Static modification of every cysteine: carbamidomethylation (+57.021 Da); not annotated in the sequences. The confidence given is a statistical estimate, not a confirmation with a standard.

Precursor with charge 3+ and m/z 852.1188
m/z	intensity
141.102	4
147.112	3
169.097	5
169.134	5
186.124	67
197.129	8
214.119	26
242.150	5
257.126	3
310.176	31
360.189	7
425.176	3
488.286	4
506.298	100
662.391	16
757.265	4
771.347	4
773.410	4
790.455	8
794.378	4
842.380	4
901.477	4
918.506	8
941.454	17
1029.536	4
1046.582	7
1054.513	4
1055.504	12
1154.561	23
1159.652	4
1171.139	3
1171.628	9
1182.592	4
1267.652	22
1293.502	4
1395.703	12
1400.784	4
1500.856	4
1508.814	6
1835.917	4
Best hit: NVFDTQAAHAVLQLQQQGVPVYK (very high, 99%)
Modifications: none
Formula: C115H180N32O34
Precursor mass error: +0.2 ppm
Intensity explained: 83%
Bond coverage: 12 of 22
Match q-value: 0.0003
Stretches of unproven order: N1-V2, F3-A10, G18-V19, P20-V21
Marked peaks:
* 147.112 = y1
* 169.134 = int(VP-CO)
* 186.124 = a2
* 197.129 = int(VP)
* 214.119 = b2
* 242.150 = int(LQ)
* 257.126 = int(QQ)
* 310.176 = y2
* 488.286 = y4-H2O
* 506.298 = y4
* 662.391 = y6
* 773.410 = y7-NH3
* 790.455 = y7
* 901.477 = y8-NH3
* 918.506 = y8
* 1029.536 = y9-NH3
* 1046.582 = y9
* 1055.504 = b10
* 1154.561 = b11
* 1159.652 = y10
* 1171.139 = y21++
* 1267.652 = b12
* 1395.703 = b13
* 1400.784 = y12
* 1508.814 = b14

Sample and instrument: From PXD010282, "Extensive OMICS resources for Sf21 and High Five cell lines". The study's record names Spodoptera frugiperda and Trichoplusia ni. Sample details: strain: High Five; material: cells; extract: tryptic peptides, high pH reversed-phase prefractionated; method: MaxQuant Andromeda peak list, HCD FTMS. Proteolysis was carried out with trypsin. Multiply charged fragments may be listed at their singly charged m/z, since the data were charge-deconvoluted.